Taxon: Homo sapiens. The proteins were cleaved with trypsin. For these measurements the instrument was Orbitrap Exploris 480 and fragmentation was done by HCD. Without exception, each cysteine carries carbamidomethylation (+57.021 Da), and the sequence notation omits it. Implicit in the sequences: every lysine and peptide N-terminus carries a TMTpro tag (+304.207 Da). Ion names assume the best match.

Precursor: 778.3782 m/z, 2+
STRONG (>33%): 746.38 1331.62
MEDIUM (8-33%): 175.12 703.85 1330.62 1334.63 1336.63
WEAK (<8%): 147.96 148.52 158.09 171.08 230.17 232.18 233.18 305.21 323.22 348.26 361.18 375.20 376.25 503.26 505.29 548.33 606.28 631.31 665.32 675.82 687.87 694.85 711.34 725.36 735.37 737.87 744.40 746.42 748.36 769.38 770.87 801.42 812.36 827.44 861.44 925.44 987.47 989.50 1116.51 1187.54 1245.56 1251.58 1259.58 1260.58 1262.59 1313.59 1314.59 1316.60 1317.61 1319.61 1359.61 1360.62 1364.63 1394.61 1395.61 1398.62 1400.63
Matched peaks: y1 = 175.12 | y3 = 375.20 | y4 = 503.26 | y5 = 631.31 | y6 = 744.40 | b1 = 376.25 | b2 = 505.29 | b3 = 665.32 | b4 = 812.36 | b5 = 925.44 | y1-NH3 = 158.09 | y7-CH4SO = 827.44 | y8-CH4SO = 987.47 | y9-CH4SO = 1116.51 | b4-CH4SO = 748.36 | b5-CH4SO = 861.44 | b6-CH4SO = 989.50 | a1 = 348.26 | prec-CH4SO++ = 746.38 | prec-H2O++ = 769.38 | tag ion = 305.21
Candidate: AECM(+15.99)LQQAER
P(correct): 0.90
Modifications: oxidation on M4
Theoretical neutral mass: 1554.7455 Da
Error: -2.3 ppm
Share of listed intensity explained: 42%
Protein match: Plastin-2 (LCP1, P13796)
Protein positions: 334-343
Species: Homo sapiens
Order not shown by the fragments: A8-E9